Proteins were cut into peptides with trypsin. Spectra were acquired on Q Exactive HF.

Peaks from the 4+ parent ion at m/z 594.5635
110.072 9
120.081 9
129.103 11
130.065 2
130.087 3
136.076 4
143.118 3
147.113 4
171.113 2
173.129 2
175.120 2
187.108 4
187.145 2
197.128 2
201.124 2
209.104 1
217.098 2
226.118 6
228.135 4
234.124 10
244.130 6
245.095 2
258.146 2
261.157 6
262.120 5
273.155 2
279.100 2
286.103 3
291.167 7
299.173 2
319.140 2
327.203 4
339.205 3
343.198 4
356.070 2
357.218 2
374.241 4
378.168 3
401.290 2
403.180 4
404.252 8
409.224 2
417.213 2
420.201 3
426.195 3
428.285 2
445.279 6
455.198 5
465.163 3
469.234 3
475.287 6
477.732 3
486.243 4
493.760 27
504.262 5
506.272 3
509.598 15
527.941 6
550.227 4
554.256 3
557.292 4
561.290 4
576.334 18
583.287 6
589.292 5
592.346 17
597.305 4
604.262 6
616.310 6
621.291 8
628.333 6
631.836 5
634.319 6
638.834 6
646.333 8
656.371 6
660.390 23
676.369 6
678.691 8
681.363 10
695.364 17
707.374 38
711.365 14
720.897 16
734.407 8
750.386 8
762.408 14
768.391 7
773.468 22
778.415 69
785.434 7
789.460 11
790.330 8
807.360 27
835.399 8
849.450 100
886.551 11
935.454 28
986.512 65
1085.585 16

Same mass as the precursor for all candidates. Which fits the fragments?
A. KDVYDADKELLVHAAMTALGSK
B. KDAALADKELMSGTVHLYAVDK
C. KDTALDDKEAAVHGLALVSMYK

The answer is KDVYDADKELLVHAAMTALGSK, option A. Matched b and y fragment ions: 23 for A, 3 for B and 4 for C.

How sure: firm
Fragment ions: 849.450 y(9), 778.415 y(8), 986.512 y(10), 707.374 y(7), 935.454 b(8), 807.360 b(7), 493.760 y(10)^2, 576.334 y(6), 695.364 b(12)^2, 1085.585 y(11), 720.897 y(14)^2, 509.598 b(13)^3, 711.365 y(20)^3, 129.103 y(1)-H2O, 110.072 Imm-H, 790.330 b(7)-NH3, 621.291 b(5), 404.252 y(4), 291.167 y(3), 475.287 y(5), 656.371 y(13)^2, 226.118 b(2)-H2O, 604.262 b(5)-NH3, 244.130 b(2), 634.319 b(17)^3, 589.292 b(10)^2, 136.076 Imm-Y, 147.113 y(1), 343.198 b(3), 465.163 internal YDAD, 378.168 internal DVY, 130.087 y(1)-NH3, 143.118 internal LG-CO, 171.113 internal LG, 279.100 internal YD, 258.146 internal KE, 273.155 y(3)-H2O, 209.104 internal HA